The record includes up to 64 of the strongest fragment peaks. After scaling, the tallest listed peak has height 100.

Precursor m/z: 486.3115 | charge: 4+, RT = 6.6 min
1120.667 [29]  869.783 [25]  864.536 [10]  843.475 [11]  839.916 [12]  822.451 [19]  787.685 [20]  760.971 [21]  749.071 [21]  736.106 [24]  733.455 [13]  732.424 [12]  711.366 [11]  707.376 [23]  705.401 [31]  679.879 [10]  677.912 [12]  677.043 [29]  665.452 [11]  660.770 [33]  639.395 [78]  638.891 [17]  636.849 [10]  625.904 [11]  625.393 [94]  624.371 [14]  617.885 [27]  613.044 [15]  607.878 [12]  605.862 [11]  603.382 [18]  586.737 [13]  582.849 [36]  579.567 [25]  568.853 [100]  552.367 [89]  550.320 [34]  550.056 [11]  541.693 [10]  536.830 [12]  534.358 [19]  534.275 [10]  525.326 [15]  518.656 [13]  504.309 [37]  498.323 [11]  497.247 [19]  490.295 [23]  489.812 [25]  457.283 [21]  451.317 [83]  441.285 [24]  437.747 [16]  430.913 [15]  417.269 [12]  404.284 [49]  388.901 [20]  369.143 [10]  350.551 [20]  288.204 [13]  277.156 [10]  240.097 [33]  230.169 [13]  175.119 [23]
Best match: (tmtpro)-VLAHRPWLITK(tmtpro), probability 99%
PTMs: a TMTpro tag on the N-terminus and a TMTpro tag on K11
Chemical formula: C80[13C]14H154N20[15N]4O19
Error: -0.2 ppm
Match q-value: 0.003
Organism: Homo sapiens
Precursor neutral mass: 1941.217 Da
Fragment matches: 451.317 = y1 | 552.367 = y2 | 665.452 = y3 | 677.912 = y8^2 | 404.284 = b1 | 441.285 = b5^2 | 489.812 = b6^2 | 582.849 = b7^2 | 388.901 = b7^3 | 639.395 = b8^2 | 534.358 = y2-H2O | 760.971 = y10-H2O^2 | 864.536 = b5-NH3

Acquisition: Sample: Homo sapiens. Urea lysis, LysC/trypsin digestion, HLB desalting, TMT labelling with a pooled internal standard per batch, high-pH reversed-phase offline fractionation, nano C18 180-min gradient, data-dependent HCD MS/MS on Orbitrap Astral. Sample conditions: run type: fraction series; material: spinal cord tissue; extract: high-pH reversed-phase peptide fraction; fraction: 56. Peptides were generated by digestion with trypsin. MS instrument: Orbitrap Astral | fragmentation: HCD.